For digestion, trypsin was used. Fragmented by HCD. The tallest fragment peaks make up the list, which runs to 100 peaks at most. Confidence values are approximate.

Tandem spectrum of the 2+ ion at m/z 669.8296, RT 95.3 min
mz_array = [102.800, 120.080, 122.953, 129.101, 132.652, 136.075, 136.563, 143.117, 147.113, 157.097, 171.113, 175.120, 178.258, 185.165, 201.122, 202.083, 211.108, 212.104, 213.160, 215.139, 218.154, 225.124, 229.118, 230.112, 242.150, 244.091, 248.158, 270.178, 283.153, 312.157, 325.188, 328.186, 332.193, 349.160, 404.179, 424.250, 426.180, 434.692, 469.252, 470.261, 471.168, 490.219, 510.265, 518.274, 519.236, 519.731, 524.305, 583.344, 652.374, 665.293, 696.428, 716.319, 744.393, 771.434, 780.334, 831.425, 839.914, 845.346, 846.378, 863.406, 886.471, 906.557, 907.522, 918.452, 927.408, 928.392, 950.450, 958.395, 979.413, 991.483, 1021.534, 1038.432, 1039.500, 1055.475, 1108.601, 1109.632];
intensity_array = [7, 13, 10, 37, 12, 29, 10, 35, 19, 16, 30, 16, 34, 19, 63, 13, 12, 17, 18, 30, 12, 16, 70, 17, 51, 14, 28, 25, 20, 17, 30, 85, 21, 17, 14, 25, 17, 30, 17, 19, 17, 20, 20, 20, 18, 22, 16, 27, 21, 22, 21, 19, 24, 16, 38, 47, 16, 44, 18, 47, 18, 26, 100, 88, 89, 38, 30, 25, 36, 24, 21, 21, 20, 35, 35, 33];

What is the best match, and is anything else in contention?
GILQFDM[+15.9949]WNAK (confidence 99%)

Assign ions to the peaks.
ion	m/z
immonium F	120.08
y1-H2O+	129.10
a2+	143.12
y1+	147.11
b2+	171.11
y2-NH3+	201.12
y2+	218.15
y3+	332.19
y4+	518.27
y8-H2O++	519.24
y8-NH3++	519.73
y6+	780.33
y7-CH4SO+	863.41
y7+	927.41
y8-NH3+	1038.43
y8+	1055.48

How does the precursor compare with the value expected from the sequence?
Using the theoretical m/z of 669.8292, one obtains an error of +0.6 ppm.